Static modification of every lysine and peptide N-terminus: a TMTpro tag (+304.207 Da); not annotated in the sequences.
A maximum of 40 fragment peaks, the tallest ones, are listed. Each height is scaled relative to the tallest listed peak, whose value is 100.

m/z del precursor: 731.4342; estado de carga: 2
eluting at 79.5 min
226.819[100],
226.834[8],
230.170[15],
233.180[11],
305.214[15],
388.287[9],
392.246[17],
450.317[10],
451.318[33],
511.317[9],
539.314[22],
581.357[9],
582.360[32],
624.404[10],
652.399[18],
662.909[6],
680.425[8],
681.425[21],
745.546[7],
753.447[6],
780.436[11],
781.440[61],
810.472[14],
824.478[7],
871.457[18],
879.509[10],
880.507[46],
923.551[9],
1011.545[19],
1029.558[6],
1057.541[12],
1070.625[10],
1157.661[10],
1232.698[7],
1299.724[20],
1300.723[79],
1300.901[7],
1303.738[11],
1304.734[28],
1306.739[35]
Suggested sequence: SFLEVMK
Certainty: very strong
Competing matches: n/a
Calculated mass: 1460.8558 Da; Precursor mass error: -1.3 ppm; Share of listed intensity explained: 44%; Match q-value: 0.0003; Species: Bdellovibrio bacteriovorus; Neutral mass: 1460.854 Da
Peaks accounted for:
781.440,b4
880.507,b5
451.318,y1
582.360,y2
539.314,b2
681.425,y3
1011.545,b6
652.399,b3
392.246,b1
305.214,whole tag
810.472,y4
624.404,a3
1070.625,y6
923.551,y5
511.317,a2
753.447,a4

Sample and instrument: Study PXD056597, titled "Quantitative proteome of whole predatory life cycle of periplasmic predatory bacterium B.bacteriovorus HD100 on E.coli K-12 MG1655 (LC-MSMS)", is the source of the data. Species of origin: Bdellovibrio bacteriovorus HD100. Recorded for this sample: strain: HD100 and K-12 MG1655; material: cell pellet; genotype: wild type; medium: Ca/HEPES buffer. The protease used was trypsin. Measurements were performed with Orbitrap Fusion Lumos as the instrument.